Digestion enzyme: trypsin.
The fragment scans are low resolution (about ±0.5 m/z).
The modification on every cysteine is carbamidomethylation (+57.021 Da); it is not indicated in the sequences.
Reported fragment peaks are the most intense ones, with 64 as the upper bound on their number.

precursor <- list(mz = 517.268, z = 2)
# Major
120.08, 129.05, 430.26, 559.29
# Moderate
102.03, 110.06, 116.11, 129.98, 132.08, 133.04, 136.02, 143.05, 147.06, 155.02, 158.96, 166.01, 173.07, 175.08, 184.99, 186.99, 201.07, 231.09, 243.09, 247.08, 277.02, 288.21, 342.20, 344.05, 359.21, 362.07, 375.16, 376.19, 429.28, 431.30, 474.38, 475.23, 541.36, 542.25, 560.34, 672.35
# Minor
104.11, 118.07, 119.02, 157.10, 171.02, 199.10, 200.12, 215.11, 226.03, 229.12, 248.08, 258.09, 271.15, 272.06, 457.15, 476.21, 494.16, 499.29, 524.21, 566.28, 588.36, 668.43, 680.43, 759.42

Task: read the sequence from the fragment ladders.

Precursor at m/z 517.268 and 2+, hence neutral mass 1032.521 Da.

y fragments, read from the C-terminus, starting with one water and one proton (19.018):
y1 175.08: +156.06 = R
y2 288.21: +113.13 = L/I
y3 359.21: +71.00 = A
y4 430.26: +71.05 = A
y5 559.29: +129.03 = E
y6 672.35: +113.06 = L/I
y7 759.42: +87.07 = S
Delta (MH+ - last y): 274.11 = a mass that would fit C(+57.02) + N, or H + H

The b series goes from the N-terminus, and its starting value is a proton (1.007):
b 362.07: +361.06 = a gap that this step does not resolve
b 475.23: +113.16 = L/I

Combined: [274.11]SLEAALR. These steps give only the mass of each gap. L stands for leucine or isoleucine, which have the same mass.

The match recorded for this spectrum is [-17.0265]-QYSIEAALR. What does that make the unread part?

[-17.0265]-QY weighs 274.095, for the gap of 274.11.
The peptide's calculated mass is 1032.524 Da.

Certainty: high, 99%
Fragment ions: [(559.29, "y5"), (430.26, "y4"), (175.08, "y1"), (136.02, "imm(Y)"), (359.21, "y3"), (475.23, "b4"), (560.34, "y5 M+1"), (342.20, "y3-NH3"), (288.21, "y2"), (431.30, "y4 M+1"), (672.35, "y6"), (344.05, "b3-H2O"), (362.07, "b3"), (247.08, "a2"), (457.15, "b4-H2O"), (157.10, "y1-H2O"), (759.42, "y7"), (258.09, "b2-NH3")]